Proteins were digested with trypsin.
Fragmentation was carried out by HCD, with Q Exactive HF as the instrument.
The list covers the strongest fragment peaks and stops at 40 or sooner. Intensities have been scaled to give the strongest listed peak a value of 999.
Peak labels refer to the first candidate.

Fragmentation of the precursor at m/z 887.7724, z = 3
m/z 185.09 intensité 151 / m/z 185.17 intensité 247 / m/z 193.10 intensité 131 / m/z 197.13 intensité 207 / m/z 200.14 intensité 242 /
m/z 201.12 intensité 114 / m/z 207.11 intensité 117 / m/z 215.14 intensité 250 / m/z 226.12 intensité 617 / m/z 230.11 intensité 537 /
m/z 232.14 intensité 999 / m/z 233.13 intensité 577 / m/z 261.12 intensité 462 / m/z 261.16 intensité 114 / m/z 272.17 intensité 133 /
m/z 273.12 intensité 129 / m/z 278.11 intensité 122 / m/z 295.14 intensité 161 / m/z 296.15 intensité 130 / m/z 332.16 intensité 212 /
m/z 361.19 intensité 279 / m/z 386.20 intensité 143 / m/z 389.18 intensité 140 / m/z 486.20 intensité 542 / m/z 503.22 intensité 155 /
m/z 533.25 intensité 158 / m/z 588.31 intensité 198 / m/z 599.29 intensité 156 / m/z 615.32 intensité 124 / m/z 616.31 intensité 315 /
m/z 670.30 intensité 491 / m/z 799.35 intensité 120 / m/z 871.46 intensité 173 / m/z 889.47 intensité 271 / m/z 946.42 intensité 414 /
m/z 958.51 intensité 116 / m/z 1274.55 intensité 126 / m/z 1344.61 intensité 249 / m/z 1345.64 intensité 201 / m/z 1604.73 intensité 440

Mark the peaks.
232.14 -> y2 +GR, 533.25 -> y4 +WD, 670.30 -> y5 +H, 799.35 -> y6 +E, 946.42 -> y7 +F, 1344.61 -> y11, 1604.73 -> y13 +PY, 226.12 -> b3 +PAG, 389.18 -> b4 +Y, 503.22 -> b5 +N, 616.31 -> b6 +I, 958.51 -> b10, 486.20 -> b5-NH3, 599.29 -> b6-NH3, 361.19 -> a4, 588.31 -> a6, 197.13 -> internal-VP, 215.14 -> internal-IT, 230.11 -> internal-TGA, 233.13 -> internal-PY-CO, 261.12 -> internal-PY, 278.11 -> internal-YN, 332.16 -> internal-PYA

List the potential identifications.
PAGYNIITGAVPYANNVFEHWDGR 0.99

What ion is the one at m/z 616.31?
The annotation at m/z 616.31 is b6, which stands for the first 6 residues (PAGYNI), charge 1+.

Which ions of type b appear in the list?
b3, b4, b5, b6 and b10.

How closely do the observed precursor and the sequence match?
Theoretical m/z = 887.7663, thus error = +6.8 ppm.